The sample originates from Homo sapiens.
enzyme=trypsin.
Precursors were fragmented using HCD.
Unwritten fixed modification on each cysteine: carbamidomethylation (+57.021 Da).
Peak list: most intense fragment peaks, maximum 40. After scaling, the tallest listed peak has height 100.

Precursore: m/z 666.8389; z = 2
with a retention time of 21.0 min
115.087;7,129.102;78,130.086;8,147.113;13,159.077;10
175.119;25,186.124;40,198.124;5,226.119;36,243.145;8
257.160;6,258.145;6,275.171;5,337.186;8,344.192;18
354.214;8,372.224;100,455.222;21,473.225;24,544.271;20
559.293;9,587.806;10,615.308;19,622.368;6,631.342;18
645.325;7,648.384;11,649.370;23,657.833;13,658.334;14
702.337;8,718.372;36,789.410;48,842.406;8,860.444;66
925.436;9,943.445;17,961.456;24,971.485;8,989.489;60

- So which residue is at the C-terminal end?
  Lysine [K].

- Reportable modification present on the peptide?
  No modifications to list.

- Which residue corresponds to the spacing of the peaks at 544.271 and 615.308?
  Observed difference: 71.037. Matching residue: alanine (A). Residue mass: 71.037.

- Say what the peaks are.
  y1-H2O+: 129.102
y1-NH3+: 130.086
y1+: 147.113
b2+: 159.077
internal GK: 186.124
internal PQ-CO: 198.124
internal PQ: 226.119
internal GGK: 243.145
y2-H2O+: 257.160
y2-NH3+: 258.145
y2+: 275.171
b4+: 344.192
y3-H2O+: 354.214
y3+: 372.224
b5-H2O+: 455.222
b6+: 544.271
y11++: 559.293
y12++: 587.806
b7+: 615.308
y6+: 631.342
precursor-H2O++: 657.833
precursor-H2O++ M+1: 658.334
b8+: 702.337
y7+: 718.372
y8+: 789.410
b10-H2O+: 842.406
y9+: 860.444
b11-H2O+: 943.445
b11+: 961.456
y10-H2O+: 971.485
y10+: 989.489

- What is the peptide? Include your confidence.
  TGGKEAASGTTPQK, high

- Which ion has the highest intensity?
  The peak at m/z 372.224 belongs to y3+, i.e. the last 3 residues (PQK), charge 1+.

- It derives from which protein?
  Treacle protein (TCOF1, Q13428), residues 1260 to 1273.